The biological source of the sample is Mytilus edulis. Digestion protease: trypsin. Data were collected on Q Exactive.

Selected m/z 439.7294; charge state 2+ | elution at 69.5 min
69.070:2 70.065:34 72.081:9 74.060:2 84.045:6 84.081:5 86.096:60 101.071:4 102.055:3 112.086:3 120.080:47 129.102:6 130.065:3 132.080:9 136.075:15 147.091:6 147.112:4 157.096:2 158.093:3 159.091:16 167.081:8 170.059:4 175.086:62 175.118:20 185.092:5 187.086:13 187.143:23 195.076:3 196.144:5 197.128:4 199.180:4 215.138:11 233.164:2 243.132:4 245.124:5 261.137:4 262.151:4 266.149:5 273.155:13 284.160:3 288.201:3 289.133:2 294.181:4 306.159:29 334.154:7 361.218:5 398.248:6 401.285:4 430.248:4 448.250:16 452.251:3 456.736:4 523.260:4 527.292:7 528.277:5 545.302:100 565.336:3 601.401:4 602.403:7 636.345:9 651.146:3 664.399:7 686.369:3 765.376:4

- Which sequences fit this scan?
  FWPSVSR - 0.99

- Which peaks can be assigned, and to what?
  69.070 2 none
70.065 34 P immonium
72.081 9 V immonium
74.060 2 none
84.045 6 none
84.081 5 none
86.096 60 none
101.071 4 none
102.055 3 none
112.086 3 R-NH3 immonium
120.080 47 F immonium
129.102 6 none
130.065 3 none
132.080 9 none
136.075 15 none
147.091 6 none
147.112 4 none
157.096 2 int. PS-CO
158.093 3 y1-NH3
159.091 16 W immonium
167.081 8 int. PS-H2O
170.059 4 none
175.086 62 none
175.118 20 y1
185.092 5 int. PS
187.086 13 none
187.143 23 none
195.076 3 none
196.144 5 none
197.128 4 none
199.180 4 none
215.138 11 none
233.164 2 none
243.132 4 none
245.124 5 y2-NH3
261.137 4 none
262.151 4 y2
266.149 5 int. PSV-H2O
273.155 13 y5++
284.160 3 int. PSV
288.201 3 none
289.133 2 none
294.181 4 none
306.159 29 a2
334.154 7 b2
361.218 5 y3
398.248 6 none
401.285 4 none
430.248 4 none
448.250 16 y4
452.251 3 none
456.736 4 none
523.260 4 none
527.292 7 y5-H2O
528.277 5 y5-NH3
545.302 100 y5
565.336 3 none
601.401 4 none
602.403 7 none
636.345 9 none
651.146 3 none
664.399 7 none
686.369 3 none
765.376 4 none

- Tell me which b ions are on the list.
  b2.

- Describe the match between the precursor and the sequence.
  Compared with the calculated m/z (439.7296), the error amounts to -0.4 ppm.